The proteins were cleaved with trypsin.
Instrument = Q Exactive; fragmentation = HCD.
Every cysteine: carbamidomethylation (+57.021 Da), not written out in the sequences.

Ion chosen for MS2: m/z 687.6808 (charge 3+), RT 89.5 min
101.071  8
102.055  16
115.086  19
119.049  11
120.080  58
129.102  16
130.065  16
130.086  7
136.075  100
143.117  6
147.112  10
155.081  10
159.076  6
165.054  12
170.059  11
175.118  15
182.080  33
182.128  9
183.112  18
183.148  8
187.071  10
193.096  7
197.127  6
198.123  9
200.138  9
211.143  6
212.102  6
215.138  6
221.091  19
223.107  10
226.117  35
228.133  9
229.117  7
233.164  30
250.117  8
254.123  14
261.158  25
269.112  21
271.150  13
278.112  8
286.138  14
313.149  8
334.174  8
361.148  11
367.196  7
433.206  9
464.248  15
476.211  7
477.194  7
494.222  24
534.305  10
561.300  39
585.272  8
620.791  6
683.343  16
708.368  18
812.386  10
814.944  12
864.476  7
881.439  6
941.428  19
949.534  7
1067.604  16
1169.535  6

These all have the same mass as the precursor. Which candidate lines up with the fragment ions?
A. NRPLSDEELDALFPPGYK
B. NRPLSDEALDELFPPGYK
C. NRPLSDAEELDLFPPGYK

Candidate A, NRPLSDEELDALFPPGYK. The b and y ion matches total 12 for A, 9 for B and 8 for C.

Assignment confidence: confident, 99%
Fragment matches: imm(E) = 102.055, imm(F) = 120.080, y1-H2O = 129.102, y1-NH3 = 130.086, imm(Y) = 136.075, y1 = 147.112, b2-NH3 = 254.123, b2 = 271.150, y3 = 367.196, y4 = 464.248, y5 = 561.300, b10++ = 585.272, b11++ = 620.791, b6 = 683.343, y6 = 708.368, b7 = 812.386, b8 = 941.428, b10 = 1169.535